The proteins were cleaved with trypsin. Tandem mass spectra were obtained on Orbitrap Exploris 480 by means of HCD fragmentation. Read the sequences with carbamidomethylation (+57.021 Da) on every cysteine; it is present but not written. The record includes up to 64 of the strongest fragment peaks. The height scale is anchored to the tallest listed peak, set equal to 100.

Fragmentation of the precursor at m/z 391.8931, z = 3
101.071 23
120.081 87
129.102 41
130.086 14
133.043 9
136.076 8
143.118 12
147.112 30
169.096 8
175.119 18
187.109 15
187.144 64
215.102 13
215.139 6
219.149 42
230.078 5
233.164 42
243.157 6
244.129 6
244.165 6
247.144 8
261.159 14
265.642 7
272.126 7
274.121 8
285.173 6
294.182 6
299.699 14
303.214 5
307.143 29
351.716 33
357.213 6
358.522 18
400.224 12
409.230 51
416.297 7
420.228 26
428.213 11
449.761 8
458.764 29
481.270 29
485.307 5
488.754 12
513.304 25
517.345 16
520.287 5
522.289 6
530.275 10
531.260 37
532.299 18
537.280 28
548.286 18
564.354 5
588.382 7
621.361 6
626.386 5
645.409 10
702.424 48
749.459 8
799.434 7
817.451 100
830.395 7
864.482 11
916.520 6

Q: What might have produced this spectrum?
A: LKDVGLQLCK, 0.99

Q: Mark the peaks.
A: y1 = 147.112, y2 = 307.143, y3 = 420.228, y4 = 548.286, y7 = 817.451, y7++ = 409.230, b3 = 357.213, b5 = 513.304, b6 = 626.386, y1-H2O = 129.102, y1-NH3 = 130.086, y4-H2O = 530.275, y4-NH3 = 531.260, a5 = 485.307, internal-DVG = 272.126, immonium Q = 101.071, immonium C(cam) = 133.043

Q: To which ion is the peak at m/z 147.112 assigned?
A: The peak at m/z 147.112 comes from y1, that is, the last residue (K), charge 1+.